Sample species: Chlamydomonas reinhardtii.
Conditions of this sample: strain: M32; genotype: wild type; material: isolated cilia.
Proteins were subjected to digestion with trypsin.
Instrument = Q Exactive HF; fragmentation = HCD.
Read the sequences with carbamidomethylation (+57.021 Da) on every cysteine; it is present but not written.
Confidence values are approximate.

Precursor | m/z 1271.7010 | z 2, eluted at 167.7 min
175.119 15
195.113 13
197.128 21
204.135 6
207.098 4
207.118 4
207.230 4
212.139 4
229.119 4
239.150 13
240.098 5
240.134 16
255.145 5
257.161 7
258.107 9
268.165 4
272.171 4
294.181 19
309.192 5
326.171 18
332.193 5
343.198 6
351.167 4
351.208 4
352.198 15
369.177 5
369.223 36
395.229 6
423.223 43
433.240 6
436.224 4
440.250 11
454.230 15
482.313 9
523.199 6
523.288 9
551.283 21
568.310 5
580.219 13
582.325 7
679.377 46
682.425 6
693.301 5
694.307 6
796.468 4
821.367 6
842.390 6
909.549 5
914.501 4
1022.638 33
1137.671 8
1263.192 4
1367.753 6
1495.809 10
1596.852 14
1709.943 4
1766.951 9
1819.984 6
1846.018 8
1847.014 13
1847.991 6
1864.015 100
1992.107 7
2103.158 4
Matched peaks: y1 +R (175.119) | y2 +P (272.171) | y3 +P (369.223) | y4 +L (482.313) | y6 +SI (682.425) | y7 +N (796.468) | y8 +L (909.549) | y9 +I (1022.638) | y10 +D (1137.671) | y12 +TE (1367.753) | y13 +Q (1495.809) | y14 +T (1596.852) | y15 +L (1709.943) | y16 +G (1766.951) | y17 +P (1864.015) | y18 +K (1992.107) | b2 +PP (195.113) | b3 +V (294.181) | b4 +E (423.223) | b5 +Q (551.283) | b6 +K (679.377) | y2-NH3 (255.145) | y3-NH3 (352.198) | y17-H2O (1846.018) | y19-NH3 (2103.158) | a4 (395.229) | a5 (523.288) | prec-NH3 2+ (1263.192) | internal PV (197.128) | internal VE (229.119) | internal EQ-H2O (240.098) | internal QK (257.161) | internal EQ (258.107) | internal PGL (268.165) | internal PVE (326.171) | internal LTQ (343.198) | internal PVEQ (454.230) | internal PVEQK (582.325) | y17-H2O 13C (1847.014)
Candidate peptides:
- PPVEQKPGLTQTEDILNSILPPR - 99%
Modifications: none | Elemental formula: C113H188N30O36 | Precursor error: +2.8 ppm | Explained intensity: 78% | Backbone bonds with an ion: 19 of 22 | Observed mass: 2541.387 Da | Cleavage: one end was not made by the enzyme | Residues the ladder does not order: T12-E13, S18-I19